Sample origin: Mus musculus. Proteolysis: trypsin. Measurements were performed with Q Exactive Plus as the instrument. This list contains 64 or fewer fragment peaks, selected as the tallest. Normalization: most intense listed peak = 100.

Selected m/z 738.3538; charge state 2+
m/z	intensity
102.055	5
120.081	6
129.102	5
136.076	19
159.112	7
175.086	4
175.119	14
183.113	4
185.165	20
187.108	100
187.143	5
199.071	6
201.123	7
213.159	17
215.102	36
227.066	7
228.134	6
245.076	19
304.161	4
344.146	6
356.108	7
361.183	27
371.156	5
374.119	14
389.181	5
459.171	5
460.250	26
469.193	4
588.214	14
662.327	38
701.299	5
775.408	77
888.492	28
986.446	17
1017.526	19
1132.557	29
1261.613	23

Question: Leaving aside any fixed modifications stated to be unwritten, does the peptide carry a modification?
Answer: Yes, it is modified: oxidation on W8.

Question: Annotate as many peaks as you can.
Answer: imm E 102.055 | y1+ 175.119 | a2+ 187.108 | b2+ 215.102 | int ED-H2O 227.066 | int ED 245.076 | y2+ 304.161 | b3+ 344.146 | int EDE-H2O 356.108 | y3+ 361.183 | int EDE 374.119 | b4+ 459.171 | y4+ 460.250 | b5+ 588.214 | y5+ 662.327 | b6+ 701.299 | y6+ 775.408 | y7+ 888.492 | y8+ 1017.526 | y9+ 1132.557 | y10+ 1261.613

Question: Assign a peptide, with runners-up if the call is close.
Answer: DVEDEILW(ox)VGER, probable

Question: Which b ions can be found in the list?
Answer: b2, b3, b4, b5 and b6.

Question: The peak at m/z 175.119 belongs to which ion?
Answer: At m/z 175.119 the ion is y1+, which denotes the last residue (R), charge 1+.

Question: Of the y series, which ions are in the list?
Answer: y1, y2, y3, y4, y5, y6, y7, y8, y9 and y10.

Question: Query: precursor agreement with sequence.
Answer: The error is -0.6 ppm relative to the theoretical m/z of 738.3543.